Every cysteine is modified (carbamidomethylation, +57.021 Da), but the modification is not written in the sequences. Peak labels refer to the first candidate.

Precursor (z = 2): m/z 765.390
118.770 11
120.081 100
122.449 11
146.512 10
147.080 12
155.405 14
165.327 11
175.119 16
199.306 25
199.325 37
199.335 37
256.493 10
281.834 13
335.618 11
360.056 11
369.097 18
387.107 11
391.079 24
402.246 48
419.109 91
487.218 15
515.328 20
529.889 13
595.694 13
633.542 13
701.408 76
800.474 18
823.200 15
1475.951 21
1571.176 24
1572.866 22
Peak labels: [(120.081, "Imm-F"), (175.119, "y1"), (402.246, "y3"), (487.218, "b4"), (515.328, "y4"), (701.408, "y5"), (800.474, "y6")]
Sequence: [Gln->pyro-Glu]-QDLFDQVWINLR (confidence 99%)
Mods: cyclisation to pyroglutamate on the N-terminus | Chemical formula: C71H104N18O20 | Calculated monoisotopic mass: 1528.7674 Da | Cleavages seen: 6 of 11 | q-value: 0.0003 | Observed mass: 1528.765 Da | Residues whose order the peaks leave open: Q1-F4, D5-Q6, N10-L11

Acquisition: Taxonomy: Schistosoma mansoni. Digestion enzyme: trypsin. The experiment used Q Exactive HF as its mass spectrometer.